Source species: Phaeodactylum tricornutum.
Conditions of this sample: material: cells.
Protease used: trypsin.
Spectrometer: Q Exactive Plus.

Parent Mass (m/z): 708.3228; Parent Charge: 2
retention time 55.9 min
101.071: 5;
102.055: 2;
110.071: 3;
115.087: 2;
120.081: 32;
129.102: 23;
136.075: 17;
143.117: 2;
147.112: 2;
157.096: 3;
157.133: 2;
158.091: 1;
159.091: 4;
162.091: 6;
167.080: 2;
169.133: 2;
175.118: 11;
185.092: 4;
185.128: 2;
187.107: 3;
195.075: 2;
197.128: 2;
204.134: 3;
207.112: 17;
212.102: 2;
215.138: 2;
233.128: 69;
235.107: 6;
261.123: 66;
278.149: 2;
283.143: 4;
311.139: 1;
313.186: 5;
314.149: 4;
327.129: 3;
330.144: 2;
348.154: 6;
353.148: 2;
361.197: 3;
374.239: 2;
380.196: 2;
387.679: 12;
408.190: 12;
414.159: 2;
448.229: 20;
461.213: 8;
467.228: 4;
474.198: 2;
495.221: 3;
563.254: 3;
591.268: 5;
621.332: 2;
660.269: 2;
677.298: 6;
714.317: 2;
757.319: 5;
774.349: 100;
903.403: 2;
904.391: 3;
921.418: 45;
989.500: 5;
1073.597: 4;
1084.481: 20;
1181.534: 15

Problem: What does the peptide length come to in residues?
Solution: 11 amino acid residues.

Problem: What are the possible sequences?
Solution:
- FSPYFPNDSWR (prob. 0.99)

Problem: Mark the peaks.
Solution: 774.349 (y_6), 233.128 (PY-CO internal), 261.123 (PY internal), 921.418 (y_7), 120.081 (Imm-F), 1084.481 (y_8), 448.229 (y_3), 207.112 (a_2), 136.075 (Imm-Y), 1181.534 (y_9), 387.679 (y_6^2), 408.190 (PYF internal), 175.118 (y_1), 461.213 (y_7^2), 235.107 (b_2), 348.154 (SPY internal), 677.298 (y_5), 757.319 (y_6-NH3), 591.268 (y_9^2), 283.143 (YF-CO internal), 159.091 (Imm-W), 185.092 (SP internal), 467.228 (a_4), 314.149 (b_3-H2O), 327.129 (PND internal), 157.096 (SP-CO internal), 563.254 (y_4), 495.221 (b_4), 904.391 (y_7-NH3), 361.197 (y_2), 330.144 (y_5-H2O^2), 474.198 (FPND internal), 167.080 (SP-H2O internal), 903.403 (y_7-H2O), 414.159 (PNDS internal), 212.102 (PN internal), 660.269 (y_5-NH3), 311.139 (YF internal), 158.091 (y_1-NH3)